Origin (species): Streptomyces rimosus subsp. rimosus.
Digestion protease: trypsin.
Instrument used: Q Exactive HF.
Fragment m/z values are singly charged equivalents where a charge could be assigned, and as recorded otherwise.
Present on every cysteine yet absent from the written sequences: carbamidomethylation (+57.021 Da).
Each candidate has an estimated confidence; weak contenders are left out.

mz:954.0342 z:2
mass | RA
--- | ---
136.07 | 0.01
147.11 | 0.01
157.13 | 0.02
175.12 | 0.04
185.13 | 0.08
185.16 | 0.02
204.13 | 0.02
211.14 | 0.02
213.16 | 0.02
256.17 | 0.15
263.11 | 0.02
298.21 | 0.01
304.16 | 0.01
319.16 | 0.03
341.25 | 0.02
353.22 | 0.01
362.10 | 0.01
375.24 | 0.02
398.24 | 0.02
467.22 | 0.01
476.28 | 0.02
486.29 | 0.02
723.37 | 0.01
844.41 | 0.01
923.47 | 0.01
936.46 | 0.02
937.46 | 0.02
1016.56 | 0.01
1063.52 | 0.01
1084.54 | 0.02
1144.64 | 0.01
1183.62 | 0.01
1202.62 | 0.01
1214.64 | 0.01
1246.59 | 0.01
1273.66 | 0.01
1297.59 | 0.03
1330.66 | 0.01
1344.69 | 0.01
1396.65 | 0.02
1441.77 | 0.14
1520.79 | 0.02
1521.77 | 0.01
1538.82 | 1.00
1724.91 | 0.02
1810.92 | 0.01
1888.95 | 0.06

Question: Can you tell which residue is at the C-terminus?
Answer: The residue is arginine (R).

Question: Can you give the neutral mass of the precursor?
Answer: Multiplying (m/z − 1.00728) by 2 gives a neutral mass of 1906.054 Da.

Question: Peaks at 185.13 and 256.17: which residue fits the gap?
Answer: A difference of 71.04 is observed; it matches alanine (A), residue mass 71.04.

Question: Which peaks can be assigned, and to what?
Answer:
- y1+ +R, 175.12
- y3+ +TV, 375.24
- y4+ +T, 476.28
- y10+, 1144.64
- y13+ +PAE, 1441.77
- y14+ +P, 1538.82
- b2+ +IA, 185.13
- b3+ +A, 256.17
- a2+, 157.13
- internal-LV-CO, 185.16
- internal-LP, 211.14
- internal-LV, 213.16
- internal-AALP, 353.22

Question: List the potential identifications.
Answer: IAALPPAEQEQALVTTVR
Confidence: confident, 99%
Also possible: nothing close

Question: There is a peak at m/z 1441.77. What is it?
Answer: The identity of the m/z 1441.77 peak is y13+: the last 13 residues (PAEQEQALVTTVR), charge 1+.

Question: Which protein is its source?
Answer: Erythronolide synthase, modules 1 and 2 (eryA3, A0ABY3YTD1), residues 1462 to 1479.

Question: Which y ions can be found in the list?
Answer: y1, y3, y4, y10, y13 and y14.

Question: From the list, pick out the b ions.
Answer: b2 and b3.